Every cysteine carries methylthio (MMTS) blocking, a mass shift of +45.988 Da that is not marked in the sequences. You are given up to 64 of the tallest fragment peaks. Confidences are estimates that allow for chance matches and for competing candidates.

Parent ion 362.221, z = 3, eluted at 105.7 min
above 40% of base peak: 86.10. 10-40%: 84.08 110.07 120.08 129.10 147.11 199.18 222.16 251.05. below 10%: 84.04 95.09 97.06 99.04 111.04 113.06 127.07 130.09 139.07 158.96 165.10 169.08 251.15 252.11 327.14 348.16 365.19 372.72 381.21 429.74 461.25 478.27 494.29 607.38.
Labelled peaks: 84.08 is imm. K-NH3, 86.10 is imm. L/I, 110.07 is imm. H, 120.08 is imm. F, 129.10 is y1-H2O, 130.09 is y1-NH3, 147.11 is y1, 199.18 is a2, 251.15 is int HL, 252.11 is int NH, 365.19 is int LNH, 372.72 is y6 2+, 381.21 is y3, 429.74 is y7 2+, 461.25 is b4-NH3, 478.27 is b4, 494.29 is y4, 607.38 is y5
Proposed sequence: LLNHLISFK (firm)
Modified residues: none
Formula: C52H85N13O12
Cleavages seen: 6 of 8
Protein: Protein MSN5 (MSN5, P52918)
Protein positions: 1040-1048

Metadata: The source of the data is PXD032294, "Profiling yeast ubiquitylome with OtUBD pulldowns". The specimen is from Saccharomyces cerevisiae. The sample: material: whole cell lysate, affinity pulldown eluate; medium: YPD; time: mid-exponential phase. Protein cleavage by trypsin. Acquired on Q Exactive.